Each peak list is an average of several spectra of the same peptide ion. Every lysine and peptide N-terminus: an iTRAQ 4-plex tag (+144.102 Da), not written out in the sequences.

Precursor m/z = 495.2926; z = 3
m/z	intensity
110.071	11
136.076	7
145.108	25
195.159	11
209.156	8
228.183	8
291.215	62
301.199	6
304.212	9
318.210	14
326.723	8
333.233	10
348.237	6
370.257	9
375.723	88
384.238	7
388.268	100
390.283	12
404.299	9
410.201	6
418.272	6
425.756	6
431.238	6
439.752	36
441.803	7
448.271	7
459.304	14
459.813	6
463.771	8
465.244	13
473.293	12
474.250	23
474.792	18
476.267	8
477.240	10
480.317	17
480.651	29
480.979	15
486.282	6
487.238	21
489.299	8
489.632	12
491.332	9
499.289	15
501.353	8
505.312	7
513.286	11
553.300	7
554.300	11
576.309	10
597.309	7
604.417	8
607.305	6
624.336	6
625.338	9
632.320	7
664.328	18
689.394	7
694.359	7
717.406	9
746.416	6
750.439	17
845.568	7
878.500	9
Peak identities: 388.268 y2; 375.723 b4^2; 291.215 y1; 439.752 b5^2; 145.108 whole tag; 750.439 b4; 459.304 y3; 318.210 b3^2; 513.286 b6^2; 370.257 y2-18; 878.500 b5; 717.406 y5-17; 209.156 b1^2; 431.238 b5-17^2
Candidate peptides:
#1 KFADQFAPK (confidence 0.99)
Modified residues: only the fixed ones | Molecular formula: C62[13C]9H110N15[15N]3O16 | Calculated mass: 1482.8560 Da | Share of listed intensity explained: 45% | Residues whose order the peaks leave open: F2-A3

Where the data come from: The sample analysed here came from Plasmodium falciparum. Fragmentation method: HCD.